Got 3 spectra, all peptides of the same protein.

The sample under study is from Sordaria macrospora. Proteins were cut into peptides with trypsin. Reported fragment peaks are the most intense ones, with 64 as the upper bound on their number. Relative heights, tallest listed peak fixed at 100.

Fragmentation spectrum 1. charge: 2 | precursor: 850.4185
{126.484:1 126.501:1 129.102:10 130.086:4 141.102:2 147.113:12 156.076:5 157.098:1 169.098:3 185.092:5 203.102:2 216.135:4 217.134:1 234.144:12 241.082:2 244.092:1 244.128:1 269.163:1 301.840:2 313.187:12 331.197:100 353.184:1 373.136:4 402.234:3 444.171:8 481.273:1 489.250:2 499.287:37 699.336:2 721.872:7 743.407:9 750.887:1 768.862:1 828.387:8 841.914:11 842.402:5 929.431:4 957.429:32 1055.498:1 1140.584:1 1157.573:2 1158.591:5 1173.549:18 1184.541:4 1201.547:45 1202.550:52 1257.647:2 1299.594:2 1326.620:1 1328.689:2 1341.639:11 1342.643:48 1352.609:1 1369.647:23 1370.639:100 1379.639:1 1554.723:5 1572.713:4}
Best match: [Acetyl]-SENAVREEPFPAPSK
Confidence in the match: almost certain
Marked peaks: 129.102 (y1-18) | 130.086 (y1-17) | 141.102 (PA-28 internal) | 147.113 (y1) | 157.098 (PS-28 internal) | 169.098 (PA internal) | 185.092 (PS internal) | 216.135 (y2-18) | 234.144 (y2) | 241.082 (b2-18) | 244.092 (EN internal) | 313.187 (y3-18) | 331.197 (y3) | 353.184 (PAPS internal) | 373.136 (b3) | 402.234 (y4) | 444.171 (b4) | 481.273 (y5-18) | 499.287 (y5) | 699.336 (b6) | 743.407 (y7) | 828.387 (b7) | 929.431 (a8) | 957.429 (b8) | 1173.549 (a10) | 1201.547 (b10) | 1202.550 (b10+i) | 1341.639 (a12) | 1352.609 (b12-17) | 1369.647 (b12)

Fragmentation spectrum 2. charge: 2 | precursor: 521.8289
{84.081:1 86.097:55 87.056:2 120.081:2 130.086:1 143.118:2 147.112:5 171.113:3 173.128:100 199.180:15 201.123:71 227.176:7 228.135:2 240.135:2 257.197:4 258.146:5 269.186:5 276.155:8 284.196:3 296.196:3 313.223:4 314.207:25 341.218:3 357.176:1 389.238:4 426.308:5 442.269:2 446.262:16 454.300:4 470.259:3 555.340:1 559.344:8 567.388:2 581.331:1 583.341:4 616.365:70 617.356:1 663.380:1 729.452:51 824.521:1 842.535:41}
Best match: SLLLGLGLEK
Confidence in the match: almost certain
Marked peaks: 84.081 (immonium K-17) | 86.097 (immonium L/I) | 130.086 (y1-17) | 143.118 (LG-28 internal) | 147.112 (y1) | 171.113 (LG internal) | 173.128 (a2) | 199.180 (LL-28 internal) | 201.123 (b2) | 227.176 (LL internal) | 228.135 (GLG internal) | 258.146 (y2-18) | 276.155 (y2) | 284.196 (LLG internal) | 296.196 (b3-18) | 314.207 (b3) | 341.218 (LGLG internal) | 389.238 (y3) | 446.262 (y4) | 559.344 (y5) | 616.365 (y6) | 729.452 (y7) | 824.521 (y8-18) | 842.535 (y8)

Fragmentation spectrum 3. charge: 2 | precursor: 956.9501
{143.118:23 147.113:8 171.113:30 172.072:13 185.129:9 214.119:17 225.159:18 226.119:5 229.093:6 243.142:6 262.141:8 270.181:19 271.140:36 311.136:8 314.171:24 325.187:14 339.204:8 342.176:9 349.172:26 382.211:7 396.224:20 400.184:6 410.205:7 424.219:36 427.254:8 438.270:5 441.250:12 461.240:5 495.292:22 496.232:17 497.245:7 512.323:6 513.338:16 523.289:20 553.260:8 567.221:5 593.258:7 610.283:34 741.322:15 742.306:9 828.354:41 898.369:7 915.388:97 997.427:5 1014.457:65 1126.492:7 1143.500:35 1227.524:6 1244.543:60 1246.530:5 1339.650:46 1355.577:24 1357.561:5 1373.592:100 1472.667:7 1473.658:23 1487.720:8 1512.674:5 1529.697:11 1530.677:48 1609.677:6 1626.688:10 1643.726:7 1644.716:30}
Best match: GLVNGVETEVSSMNFSDK
Confidence in the match: almost certain
Marked peaks: 143.118 (a2) | 147.113 (y1) | 171.113 (b2) | 172.072 (NG internal) | 214.119 (VN internal) | 262.141 (y2) | 270.181 (b3) | 271.140 (VNG internal) | 349.172 (y3) | 400.184 (NGVE internal) | 424.219 (b5-17) | 441.250 (b5) | 523.289 (b6-17) | 593.258 (y5-17) | 610.283 (y5) | 741.322 (y6) | 828.354 (y7) | 898.369 (y8-17) | 915.388 (y8) | 997.427 (y9-17) | 1014.457 (y9) | 1143.500 (y10) | 1227.524 (y11-17) | 1244.543 (y11) | 1355.577 (y12-18) | 1373.592 (y12) | 1472.667 (y13) | 1529.697 (y14) | 1626.688 (y15-17) | 1643.726 (y15)
Probable co-eluting peptide: LAELFPEQNEGGDGPIVK, charge 2, m/z 956.99; its peaks: 185.129 (b2) | 314.171 (b3) | 427.254 (b4) | 513.338 (y5) | 1339.650 (y13)

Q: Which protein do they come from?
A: Proteasome assembly chaperone 3 (SMACR_02652, A0A8S9A3I3).

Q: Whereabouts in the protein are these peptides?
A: SENAVREEPFPAPSK (2-16), GLVNGVETEVSSMNFSDK (20-37), SLLLGLGLEK (118-127).

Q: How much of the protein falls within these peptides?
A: 43 of 147 amino acid residues (29%).